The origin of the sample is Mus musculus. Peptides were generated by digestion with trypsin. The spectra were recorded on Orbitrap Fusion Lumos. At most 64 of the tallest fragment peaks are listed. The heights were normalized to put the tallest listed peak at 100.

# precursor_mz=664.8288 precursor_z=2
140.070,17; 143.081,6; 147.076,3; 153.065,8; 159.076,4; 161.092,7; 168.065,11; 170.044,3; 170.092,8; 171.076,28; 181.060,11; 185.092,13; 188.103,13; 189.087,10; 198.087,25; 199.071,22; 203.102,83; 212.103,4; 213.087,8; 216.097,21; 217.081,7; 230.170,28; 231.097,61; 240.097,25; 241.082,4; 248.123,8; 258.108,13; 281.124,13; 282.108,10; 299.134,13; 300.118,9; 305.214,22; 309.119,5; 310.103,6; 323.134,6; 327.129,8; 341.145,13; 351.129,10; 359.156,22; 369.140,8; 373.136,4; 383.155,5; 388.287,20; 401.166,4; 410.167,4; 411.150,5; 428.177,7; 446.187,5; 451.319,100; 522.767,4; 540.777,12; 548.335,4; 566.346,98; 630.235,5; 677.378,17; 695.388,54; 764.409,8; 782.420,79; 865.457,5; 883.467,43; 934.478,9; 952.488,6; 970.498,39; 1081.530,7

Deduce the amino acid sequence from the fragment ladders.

The neutral mass calculated from the precursor m/z 664.8288 and charge 2+ is 1327.643 Da.

We read the y series from the C-terminus, starting from water plus a proton (19.018):
y1 451.319: +432.301 = K(+304.21)
y2 566.346: +115.027 = D
y3 695.388: +129.042 = E
y4 782.420: +87.032 = S
y5 883.467: +101.047 = T
y6 970.498: +87.031 = S
How far from the last y ion to MH+? 358.15 = an unassigned stretch

b ions, from the N-terminus, starting at a proton (1.007):
b2 231.097: +230.090 = a mass that would fit E + T, or M + V
b3 359.156: +128.059 = Q
b4 446.187: +87.031 = S

What the steps support is [230.090]QSTSEDK[TMTpro]; they leave the rest open.

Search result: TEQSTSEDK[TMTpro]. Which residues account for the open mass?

- TE: calculated 230.090, observed 230.090
Total: 1327.643 Da calculated, 1327.643 Da from the precursor.

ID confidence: very strong
Explained peaks: {"161.092": "int ST-CO", "171.076": "int ST-H2O", "188.103": "int QS-CO", "189.087": "int ST", "198.087": "int QS-H2O", "199.071": "int SE-H2O", "203.102": "a2", "213.087": "b2-H2O", "216.097": "int QS", "217.081": "int SE", "231.097": "b2", "240.097": "int EQ-H2O", "258.108": "int EQ", "305.214": "cleaved tag", "341.145": "b3-H2O", "359.156": "b3", "428.177": "b4-H2O", "446.187": "b4", "451.319": "y1", "540.777": "y7-H2O++", "548.335": "y2-H2O", "566.346": "y2", "677.378": "y3-H2O", "695.388": "y3", "764.409": "y4-H2O", "782.420": "y4", "865.457": "y5-H2O", "883.467": "y5", "952.488": "y6-H2O", "970.498": "y6", "1081.530": "y7-NH3"}